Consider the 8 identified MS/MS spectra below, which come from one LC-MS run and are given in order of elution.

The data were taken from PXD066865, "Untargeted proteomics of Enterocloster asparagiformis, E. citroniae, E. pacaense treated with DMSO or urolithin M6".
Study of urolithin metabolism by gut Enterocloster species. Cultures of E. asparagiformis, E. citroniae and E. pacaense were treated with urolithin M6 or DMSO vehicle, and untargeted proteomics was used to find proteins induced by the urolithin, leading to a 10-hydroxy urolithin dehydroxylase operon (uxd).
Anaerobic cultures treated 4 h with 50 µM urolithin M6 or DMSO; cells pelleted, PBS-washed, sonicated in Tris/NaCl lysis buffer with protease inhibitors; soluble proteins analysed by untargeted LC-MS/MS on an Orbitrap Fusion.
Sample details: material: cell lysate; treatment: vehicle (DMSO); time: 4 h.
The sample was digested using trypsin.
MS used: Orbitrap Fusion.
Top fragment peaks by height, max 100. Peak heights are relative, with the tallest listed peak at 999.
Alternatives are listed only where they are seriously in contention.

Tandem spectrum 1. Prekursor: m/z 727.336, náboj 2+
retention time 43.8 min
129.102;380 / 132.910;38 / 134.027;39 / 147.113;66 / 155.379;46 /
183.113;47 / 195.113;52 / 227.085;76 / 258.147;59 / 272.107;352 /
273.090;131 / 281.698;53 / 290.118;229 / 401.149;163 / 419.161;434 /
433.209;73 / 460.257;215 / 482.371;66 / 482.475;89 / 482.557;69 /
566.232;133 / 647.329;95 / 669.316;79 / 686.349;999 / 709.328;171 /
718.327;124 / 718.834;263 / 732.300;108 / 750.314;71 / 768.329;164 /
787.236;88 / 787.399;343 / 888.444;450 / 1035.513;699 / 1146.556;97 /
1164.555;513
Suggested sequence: C[+58.0055]KEFTTPEGQQK (90%)
Species: Enterocloster citroniae
Identified fragments: {"y1": 147.113, "y4": 460.257, "y6": 686.349, "y7": 787.399, "y8": 888.444, "y9": 1035.513, "y10": 1164.555, "b2": 290.118, "b3": 419.161, "b4": 566.232, "b6": 768.329, "y1-H2O": 129.102, "y2-NH3": 258.147, "y6-NH3": 669.316, "y10-H2O": 1146.556, "b2-H2O": 272.107, "b2-NH3": 273.090, "b3-H2O": 401.149, "b6-H2O": 750.314, "a1": 134.027, "precursor-H2O^2": 718.327}

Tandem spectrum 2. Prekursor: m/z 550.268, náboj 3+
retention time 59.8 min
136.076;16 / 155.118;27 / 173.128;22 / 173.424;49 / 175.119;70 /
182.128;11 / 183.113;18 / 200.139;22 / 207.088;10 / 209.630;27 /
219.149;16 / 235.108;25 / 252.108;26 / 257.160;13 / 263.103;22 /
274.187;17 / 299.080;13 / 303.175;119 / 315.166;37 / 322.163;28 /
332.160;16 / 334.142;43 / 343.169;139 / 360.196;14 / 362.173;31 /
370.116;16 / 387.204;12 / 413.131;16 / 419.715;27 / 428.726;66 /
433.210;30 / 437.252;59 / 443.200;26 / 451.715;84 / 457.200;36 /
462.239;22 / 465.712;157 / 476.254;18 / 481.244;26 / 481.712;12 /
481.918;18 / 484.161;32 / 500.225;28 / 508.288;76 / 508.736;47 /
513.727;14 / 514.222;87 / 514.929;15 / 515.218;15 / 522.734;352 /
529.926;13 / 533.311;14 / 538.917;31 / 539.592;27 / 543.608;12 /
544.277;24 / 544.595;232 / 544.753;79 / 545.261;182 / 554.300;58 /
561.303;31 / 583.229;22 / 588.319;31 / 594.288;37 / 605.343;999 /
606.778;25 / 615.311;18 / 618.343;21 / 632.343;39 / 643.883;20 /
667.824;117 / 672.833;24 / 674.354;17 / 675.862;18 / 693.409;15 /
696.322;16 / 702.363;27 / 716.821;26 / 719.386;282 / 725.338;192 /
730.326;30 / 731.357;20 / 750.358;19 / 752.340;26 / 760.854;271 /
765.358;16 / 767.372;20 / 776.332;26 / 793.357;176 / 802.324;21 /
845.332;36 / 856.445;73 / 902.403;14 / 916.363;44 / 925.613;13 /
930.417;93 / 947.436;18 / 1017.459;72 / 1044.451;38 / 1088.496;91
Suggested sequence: KADFVAC[+58.0055]HNPAYVR (90%)
Species: Enterocloster citroniae
Identified fragments: {"y1": 175.119, "y2": 274.187, "y3": 437.252, "y4": 508.288, "y5": 605.343, "y5^2": 303.175, "y6": 719.386, "y6^2": 360.196, "y7": 856.445, "y7^2": 428.726, "y8": 1017.459, "y9": 1088.496, "y9^2": 544.753, "y10^2": 594.288, "y11^2": 667.824, "y12^2": 725.338, "y13^2": 760.854, "b2": 200.139, "b3": 315.166, "b4": 462.239, "b5": 561.303, "b6": 632.343, "b7": 793.357, "b8": 930.417, "b8^2": 465.712, "b9": 1044.451, "b9^2": 522.734, "b11^2": 606.778, "y2-NH3": 257.160, "y5-NH3": 588.319, "y6-NH3": 702.363, "y12-NH3^2": 716.821, "y13-NH3^2": 752.340, "b2-H2O": 182.128, "b2-NH3": 183.113, "b5-NH3": 544.277, "b6-NH3": 615.311, "b7-NH3": 776.332, "b8-NH3^2": 457.200, "b9-H2O^2": 513.727, "b9-NH3^2": 514.222, "a5": 533.311, "a7": 765.358, "precursor-NH3^3": 544.595, "int. AY": 235.108, "int. HN": 252.108, "int. DF": 263.103, "int. C[+58.0055]H": 299.080, "int. PAY": 332.160, "int. ADF": 334.142, "int. DFV": 362.173, "int. ADFV": 433.210, "int. AC[+58.0055]HN": 484.161, "imm(Y)": 136.076}

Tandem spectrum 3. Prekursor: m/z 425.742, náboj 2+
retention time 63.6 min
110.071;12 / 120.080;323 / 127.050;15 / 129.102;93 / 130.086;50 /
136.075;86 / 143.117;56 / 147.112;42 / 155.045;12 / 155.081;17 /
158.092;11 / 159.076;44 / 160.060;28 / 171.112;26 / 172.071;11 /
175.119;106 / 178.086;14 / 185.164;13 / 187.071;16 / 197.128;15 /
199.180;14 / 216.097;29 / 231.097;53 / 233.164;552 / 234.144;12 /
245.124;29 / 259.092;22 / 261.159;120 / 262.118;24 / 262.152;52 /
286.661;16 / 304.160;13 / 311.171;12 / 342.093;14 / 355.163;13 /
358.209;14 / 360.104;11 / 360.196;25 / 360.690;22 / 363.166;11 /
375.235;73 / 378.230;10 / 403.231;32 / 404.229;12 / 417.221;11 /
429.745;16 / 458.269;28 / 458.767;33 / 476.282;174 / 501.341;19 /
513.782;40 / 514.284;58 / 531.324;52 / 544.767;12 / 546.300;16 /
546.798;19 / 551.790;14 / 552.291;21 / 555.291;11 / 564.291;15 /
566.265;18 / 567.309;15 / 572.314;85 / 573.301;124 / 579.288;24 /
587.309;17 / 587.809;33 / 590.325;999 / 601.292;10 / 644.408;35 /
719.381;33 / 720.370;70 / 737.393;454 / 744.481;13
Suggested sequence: IFNTLSR (99%)
Formula: C38H63N11O11; Theoretical neutral mass: 849.4709 Da; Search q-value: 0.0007; Order not fixed by the main ion series: none
Identified fragments: {"y1": 175.119, "y2": 262.152, "y3": 375.235, "y4": 476.282, "y5": 590.325, "y6": 737.393, "b2": 261.159, "y1-NH3": 158.092, "y2-NH3": 245.124, "y3-NH3": 358.209, "y4-H2O": 458.269, "y5-NH3": 573.301, "y5-H2O^2": 286.661, "y6-H2O": 719.381, "y6-NH3": 720.370, "y6-H2O^2": 360.196, "y6-NH3^2": 360.690, "a2": 233.164, "int. NT": 216.097, "int. FN": 262.118, "int. FNT": 363.166, "imm(F)": 120.080}

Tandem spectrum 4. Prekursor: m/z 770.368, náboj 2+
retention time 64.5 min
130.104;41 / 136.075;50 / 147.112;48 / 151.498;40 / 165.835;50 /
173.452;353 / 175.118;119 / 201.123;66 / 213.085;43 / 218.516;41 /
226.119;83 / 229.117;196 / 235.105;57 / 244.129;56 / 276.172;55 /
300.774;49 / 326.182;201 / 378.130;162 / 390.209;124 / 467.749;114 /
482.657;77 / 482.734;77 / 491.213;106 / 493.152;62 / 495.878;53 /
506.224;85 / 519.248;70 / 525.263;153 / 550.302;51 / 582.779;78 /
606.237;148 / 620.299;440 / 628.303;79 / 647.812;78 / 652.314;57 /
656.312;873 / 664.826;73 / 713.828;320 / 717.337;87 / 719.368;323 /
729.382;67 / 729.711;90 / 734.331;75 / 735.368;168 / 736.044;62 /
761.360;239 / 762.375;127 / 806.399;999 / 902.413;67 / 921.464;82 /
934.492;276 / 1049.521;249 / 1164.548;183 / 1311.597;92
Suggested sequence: IDFDDKSVTENTR (99%)
Formula: C64H102N18O26; Theoretical neutral mass: 1538.7213 Da; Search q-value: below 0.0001; Order not fixed by the main ion series: N11-T12
Identified fragments: {"y1": 175.118, "y3": 390.209, "y4": 519.248, "y5": 620.299, "y6": 719.368, "y7": 806.399, "y8": 934.492, "y8^2": 467.749, "y9": 1049.521, "y9^2": 525.263, "y10": 1164.548, "y10^2": 582.779, "y11": 1311.597, "y11^2": 656.312, "y12^2": 713.828, "b2": 229.117, "b4": 491.213, "b5": 606.237, "b6": 734.331, "b8-H2O": 902.413, "a2": 201.123, "precursor-H2O^2": 761.360, "int. DK": 244.129, "int. DFD": 378.130, "int. DFDD": 493.152, "int. FDDK": 506.224}

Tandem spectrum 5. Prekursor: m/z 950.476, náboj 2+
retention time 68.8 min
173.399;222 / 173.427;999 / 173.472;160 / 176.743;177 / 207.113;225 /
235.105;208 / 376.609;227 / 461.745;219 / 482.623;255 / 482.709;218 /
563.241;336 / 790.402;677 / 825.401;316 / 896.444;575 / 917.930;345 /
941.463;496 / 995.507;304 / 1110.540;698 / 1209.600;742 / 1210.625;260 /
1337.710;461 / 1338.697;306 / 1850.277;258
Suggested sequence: SFEQAKVDVAYSNTNVK (90%)
Formula: C83H130N22O29; Theoretical neutral mass: 1898.9374 Da; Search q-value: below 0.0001; Species: Enterocloster hominis; Order not fixed by the main ion series: S1-F2, E3-A5, Y11-K17
Identified fragments: {"y7": 825.401, "y8": 896.444, "y9": 995.507, "y10": 1110.540, "y11": 1209.600, "y12": 1337.710, "b2": 235.105, "b5": 563.241, "b7": 790.402, "a2": 207.113, "precursor-H2O^2": 941.463}

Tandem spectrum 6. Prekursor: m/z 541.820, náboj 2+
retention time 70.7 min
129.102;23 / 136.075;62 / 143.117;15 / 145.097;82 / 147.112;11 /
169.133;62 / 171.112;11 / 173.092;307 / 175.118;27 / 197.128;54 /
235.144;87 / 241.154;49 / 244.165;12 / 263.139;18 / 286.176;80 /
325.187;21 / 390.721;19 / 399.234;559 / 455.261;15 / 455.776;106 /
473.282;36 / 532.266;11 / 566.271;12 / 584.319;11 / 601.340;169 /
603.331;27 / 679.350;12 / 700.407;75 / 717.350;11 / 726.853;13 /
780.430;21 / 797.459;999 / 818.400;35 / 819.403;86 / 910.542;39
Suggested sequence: TAIPVQNALR (99%)
Formula: C47H83N15O14; Theoretical neutral mass: 1081.6244 Da; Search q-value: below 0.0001; Species: [Clostridium] asparagiforme; Order not fixed by the main ion series: T1-A2, N7-L9
Identified fragments: {"y1": 175.118, "y4": 473.282, "y5": 601.340, "y6": 700.407, "y7": 797.459, "y7^2": 399.234, "y8": 910.542, "y8^2": 455.776, "b2": 173.092, "b3": 286.176, "y5-NH3": 584.319, "y7-NH3": 780.430, "y7-NH3^2": 390.721, "a2": 145.097, "int. PV-CO": 169.133, "int. PV": 197.128, "int. PVQ": 325.187}

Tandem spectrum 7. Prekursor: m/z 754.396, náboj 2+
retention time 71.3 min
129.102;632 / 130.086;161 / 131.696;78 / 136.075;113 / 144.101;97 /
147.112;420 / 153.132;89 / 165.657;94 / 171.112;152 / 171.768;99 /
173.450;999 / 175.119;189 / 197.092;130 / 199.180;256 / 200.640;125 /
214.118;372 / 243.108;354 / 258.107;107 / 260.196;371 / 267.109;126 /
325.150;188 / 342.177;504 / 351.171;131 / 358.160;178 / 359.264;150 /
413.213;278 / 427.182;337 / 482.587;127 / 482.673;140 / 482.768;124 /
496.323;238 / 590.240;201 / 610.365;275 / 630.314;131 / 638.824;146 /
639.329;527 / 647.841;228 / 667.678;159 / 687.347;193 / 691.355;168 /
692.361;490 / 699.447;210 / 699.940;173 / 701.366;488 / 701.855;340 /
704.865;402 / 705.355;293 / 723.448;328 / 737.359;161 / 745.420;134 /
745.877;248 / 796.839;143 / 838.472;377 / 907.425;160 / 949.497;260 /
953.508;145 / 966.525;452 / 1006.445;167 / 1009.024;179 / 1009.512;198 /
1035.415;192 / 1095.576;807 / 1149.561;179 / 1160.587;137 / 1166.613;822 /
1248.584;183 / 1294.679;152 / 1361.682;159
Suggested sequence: VNQAEQDLNHVLK (99%)
Formula: C64H106N20O22; Theoretical neutral mass: 1506.7791 Da; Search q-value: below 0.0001; Species: Enterocloster hominis; Order not fixed by the main ion series: none
Identified fragments: {"y1": 147.112, "y2": 260.196, "y3": 359.264, "y4": 496.323, "y5": 610.365, "y6": 723.448, "y7": 838.472, "y8": 966.525, "y9": 1095.576, "y10": 1166.613, "y11": 1294.679, "y11^2": 647.841, "y12^2": 704.865, "b2": 214.118, "b3": 342.177, "b4": 413.213, "b11": 1248.584, "b12": 1361.682, "y1-H2O": 129.102, "y1-NH3": 130.086, "y8-NH3": 949.497, "y11-NH3^2": 639.329, "b2-NH3": 197.092, "b3-NH3": 325.150, "precursor-NH3^2": 745.877, "int. NQ": 243.108, "int. EQ": 258.107}

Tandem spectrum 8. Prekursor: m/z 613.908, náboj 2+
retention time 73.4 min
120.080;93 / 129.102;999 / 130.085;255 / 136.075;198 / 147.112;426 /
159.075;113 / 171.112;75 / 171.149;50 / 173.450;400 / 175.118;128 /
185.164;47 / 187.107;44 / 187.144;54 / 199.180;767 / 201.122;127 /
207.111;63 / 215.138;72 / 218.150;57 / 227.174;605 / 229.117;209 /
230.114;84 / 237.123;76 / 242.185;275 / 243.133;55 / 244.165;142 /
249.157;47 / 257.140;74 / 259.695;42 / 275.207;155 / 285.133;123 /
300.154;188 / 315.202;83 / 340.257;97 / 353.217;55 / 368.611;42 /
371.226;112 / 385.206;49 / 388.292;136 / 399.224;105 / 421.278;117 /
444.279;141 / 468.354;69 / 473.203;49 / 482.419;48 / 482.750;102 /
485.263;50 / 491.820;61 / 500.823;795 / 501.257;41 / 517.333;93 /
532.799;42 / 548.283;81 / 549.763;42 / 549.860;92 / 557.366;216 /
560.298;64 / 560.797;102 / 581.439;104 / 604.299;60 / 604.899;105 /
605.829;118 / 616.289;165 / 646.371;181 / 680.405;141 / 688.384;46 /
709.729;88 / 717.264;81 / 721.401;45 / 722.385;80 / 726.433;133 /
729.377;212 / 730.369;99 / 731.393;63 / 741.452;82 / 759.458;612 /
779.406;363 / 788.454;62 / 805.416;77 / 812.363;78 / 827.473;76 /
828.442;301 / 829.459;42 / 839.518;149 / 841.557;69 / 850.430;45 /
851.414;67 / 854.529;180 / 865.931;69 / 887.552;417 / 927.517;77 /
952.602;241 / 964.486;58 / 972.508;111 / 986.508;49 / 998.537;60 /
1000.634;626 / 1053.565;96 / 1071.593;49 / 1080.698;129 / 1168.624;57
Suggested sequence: LILKIEELKK (99%)
Formula: C58H107N13O15; Theoretical neutral mass: 1225.8010 Da; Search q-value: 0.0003; Species: Enterocloster citroniae; Order not fixed by the main ion series: none
Identified fragments: {"y1": 147.112, "y2": 275.207, "y3": 388.292, "y4": 517.333, "y5": 646.371, "y6": 759.458, "y7": 887.552, "y7^2": 444.279, "y8": 1000.634, "y8^2": 500.823, "y9^2": 557.366, "b2": 227.174, "b3": 340.257, "b4": 468.354, "b5": 581.439, "b7": 839.518, "b8": 952.602, "b9": 1080.698, "y1-H2O": 129.102, "y1-NH3": 130.085, "y6-H2O": 741.452, "y6-H2O^2": 371.226, "y8-H2O^2": 491.820, "a2": 199.180, "precursor-H2O^2": 604.899, "int. IE-CO": 215.138, "int. LK": 242.185, "int. IE": 243.133}